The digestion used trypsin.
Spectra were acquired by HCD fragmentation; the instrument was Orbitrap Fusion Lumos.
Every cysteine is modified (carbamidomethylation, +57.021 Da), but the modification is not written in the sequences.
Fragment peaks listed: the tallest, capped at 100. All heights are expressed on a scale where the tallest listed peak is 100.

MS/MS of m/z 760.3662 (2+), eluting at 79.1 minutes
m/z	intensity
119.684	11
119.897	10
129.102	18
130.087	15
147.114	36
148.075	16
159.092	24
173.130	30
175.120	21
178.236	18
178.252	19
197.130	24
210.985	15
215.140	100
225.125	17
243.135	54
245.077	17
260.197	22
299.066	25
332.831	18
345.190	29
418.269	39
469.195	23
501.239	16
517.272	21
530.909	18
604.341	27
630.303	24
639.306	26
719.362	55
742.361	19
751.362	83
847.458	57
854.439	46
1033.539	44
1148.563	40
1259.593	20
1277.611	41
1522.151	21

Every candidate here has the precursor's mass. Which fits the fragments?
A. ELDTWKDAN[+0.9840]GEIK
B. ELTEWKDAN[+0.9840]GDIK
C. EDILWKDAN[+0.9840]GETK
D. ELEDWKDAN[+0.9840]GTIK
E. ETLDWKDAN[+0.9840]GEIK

D
Per candidate, the matched b and y ions number 5 for A, 5 for B, 2 for C, 11 for D and 2 for E.

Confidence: 98%
Ion assignments: 129.102 = y1-H2O | 130.087 = y1-NH3 | 147.114 = y1 | 159.092 = imm W | 215.140 = a2 | 225.125 = b2-H2O | 243.135 = b2 | 245.077 = ED internal | 260.197 = y2 | 418.269 = y4 | 469.195 = b4-H2O | 517.272 = y9²⁺ | 630.303 = y11-H2O²⁺ | 639.306 = y11²⁺ | 719.362 = y7 | 751.362 = prec-H2O²⁺ | 847.458 = y8 | 1033.539 = y9 | 1148.563 = y10 | 1259.593 = y11-H2O | 1277.611 = y11